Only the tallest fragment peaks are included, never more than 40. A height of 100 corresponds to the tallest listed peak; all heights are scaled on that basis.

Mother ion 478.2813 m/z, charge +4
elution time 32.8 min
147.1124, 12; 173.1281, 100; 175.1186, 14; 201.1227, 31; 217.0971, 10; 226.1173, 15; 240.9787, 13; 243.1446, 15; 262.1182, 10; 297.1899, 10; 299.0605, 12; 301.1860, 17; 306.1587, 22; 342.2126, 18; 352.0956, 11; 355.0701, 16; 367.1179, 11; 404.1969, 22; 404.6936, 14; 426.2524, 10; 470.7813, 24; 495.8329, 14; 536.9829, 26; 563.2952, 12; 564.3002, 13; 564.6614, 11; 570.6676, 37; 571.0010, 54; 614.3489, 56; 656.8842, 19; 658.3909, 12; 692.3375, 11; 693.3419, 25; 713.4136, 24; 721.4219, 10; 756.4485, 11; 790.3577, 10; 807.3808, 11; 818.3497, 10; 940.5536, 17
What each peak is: 147.1124 -> y1 +K, 301.1860 -> y3 +PG, 658.3909 -> y7, 940.5536 -> y10 +PGK, 470.7813 -> y10(2+), 656.8842 -> y14(2+), 756.4485 -> y16(2+) +AK, 536.9829 -> y17(3+) +P, 570.6676 -> y18(3+) +T, 201.1227 -> b2 +TV, 426.2524 -> b9-18(2+), 173.1281 -> a2, 297.1899 -> PAK internal, 571.0010 -> y18(3+) iso1
Proposed peptide: TVTPAKAVTTPGKKGATPGK [90%]
Mods: none | Formula: C84H148N24O26 | Calculated mass: 1909.0997 Da | Error: -1.9 ppm | Intensity explained: 48% | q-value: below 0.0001 | From protein: Nucleolin (NCL, P19338) | Protein positions: 97-116 | Observed mass: 1909.096 Da | Residues the ladder does not order: T1-V2, A5-K6, A7-T10, P11-K13, K14-T17, P18-G19

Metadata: Species listed for the study: Homo sapiens and Mus musculus. The peptides result from digestion with trypsin. The spectra were recorded on Q Exactive.